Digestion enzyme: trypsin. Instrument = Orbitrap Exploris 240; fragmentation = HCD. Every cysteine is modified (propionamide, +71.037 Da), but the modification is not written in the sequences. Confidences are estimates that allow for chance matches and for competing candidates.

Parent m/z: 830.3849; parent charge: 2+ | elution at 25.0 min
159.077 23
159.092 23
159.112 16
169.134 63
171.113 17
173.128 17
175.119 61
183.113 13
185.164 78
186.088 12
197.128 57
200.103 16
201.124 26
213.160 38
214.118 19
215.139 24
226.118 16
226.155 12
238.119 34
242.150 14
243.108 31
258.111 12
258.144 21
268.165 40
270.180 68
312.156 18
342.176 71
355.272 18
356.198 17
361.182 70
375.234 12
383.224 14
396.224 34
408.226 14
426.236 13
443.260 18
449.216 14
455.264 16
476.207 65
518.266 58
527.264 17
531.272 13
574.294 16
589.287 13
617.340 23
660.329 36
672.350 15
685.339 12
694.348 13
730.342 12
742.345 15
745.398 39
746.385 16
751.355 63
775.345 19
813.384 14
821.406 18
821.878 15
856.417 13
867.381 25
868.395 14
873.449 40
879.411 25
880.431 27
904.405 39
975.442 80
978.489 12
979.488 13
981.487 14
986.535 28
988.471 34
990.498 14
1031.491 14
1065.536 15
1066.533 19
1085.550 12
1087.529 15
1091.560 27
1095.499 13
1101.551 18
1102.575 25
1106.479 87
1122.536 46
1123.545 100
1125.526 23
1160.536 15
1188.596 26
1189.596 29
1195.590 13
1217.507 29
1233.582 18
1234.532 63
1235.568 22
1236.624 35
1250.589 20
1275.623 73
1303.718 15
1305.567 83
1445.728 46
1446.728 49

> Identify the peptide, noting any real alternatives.
GTPVAQMAEDAIDGER
Est. probability: 99%

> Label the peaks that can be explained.
mz,ion
175.12,y1 +R
361.18,y3 +GE
476.21,y4 +D
589.29,y5 +I
660.33,y6 +A
775.35,y7 +D
904.41,y8 +E
975.44,y9 +A
1106.48,y10 +M
1234.53,y11 +Q
1305.57,y12 +A
751.36,y14^2 +PV
159.08,b2 +GT
426.24,b5 +PVA
685.34,b7 +QM
1217.51,y11-17
742.35,y14-18^2
238.12,b3-18
408.23,b5-18
868.40,b9-17
821.88,prec-17^2
268.17,internal-PVA
396.22,internal-PVAQ
527.26,internal-PVAQM

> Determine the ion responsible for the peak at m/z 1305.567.
m/z 1305.567 is assigned as y12, that is, the last 12 residues (AQMAEDAIDGER), charge 1+.

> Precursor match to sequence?
m/z calculated: 830.3858. Resulting error: -1.1 ppm.

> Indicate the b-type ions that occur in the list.
b2, b5 and b7.

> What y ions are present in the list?
y1, y3, y4, y5, y6, y7, y8, y9, y10, y11, y12 and y14.